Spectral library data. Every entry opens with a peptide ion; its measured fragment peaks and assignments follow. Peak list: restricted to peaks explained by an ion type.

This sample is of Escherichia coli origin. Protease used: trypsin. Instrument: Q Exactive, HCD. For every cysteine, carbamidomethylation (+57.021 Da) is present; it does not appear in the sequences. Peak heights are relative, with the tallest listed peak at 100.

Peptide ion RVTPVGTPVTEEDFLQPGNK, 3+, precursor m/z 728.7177
197.128 -> 16 internal PV,
203.102 -> 7 internal TE-CO,
213.086 -> 5 internal TE-H2O,
226.118 -> 8 internal QP,
231.097 -> 11 internal TE,
242.150 -> 5 internal LQ,
254.149 -> 6 internal PVG,
261.156 -> 10 y2,
269.124 -> 11 internal PGN,
280.165 -> 10 internal VTP-H2O,
298.175 -> 8 internal VTP,
318.177 -> 8 y3,
355.196 -> 6 internal TPVG,
357.223 -> 10 b3,
395.732 -> 5 b8-H2O 2+,
397.222 -> 7 y4-H2O,
398.204 -> 8 y4-NH3,
415.229 -> 100 y4,
452.251 -> 10 internal PVGTP,
475.168 -> 7 internal TEED,
525.352 -> 6 a5,
526.263 -> 14 y5-NH3,
543.289 -> 6 y5,
553.348 -> 12 b5,
556.260 -> 5 internal PVTEE,
610.367 -> 13 b6,
656.373 -> 6 y6,
671.283 -> 9 internal PVTEED,
683.420 -> 18 a7,
693.405 -> 20 b7-H2O,
711.415 -> 48 b7,
803.441 -> 6 y7,
879.540 -> 15 a9,
907.535 -> 17 b9,
918.468 -> 7 y8,
1047.510 -> 5 y9,
1277.602 -> 6 y11,
1381.695 -> 12 b13
ID confidence: 99%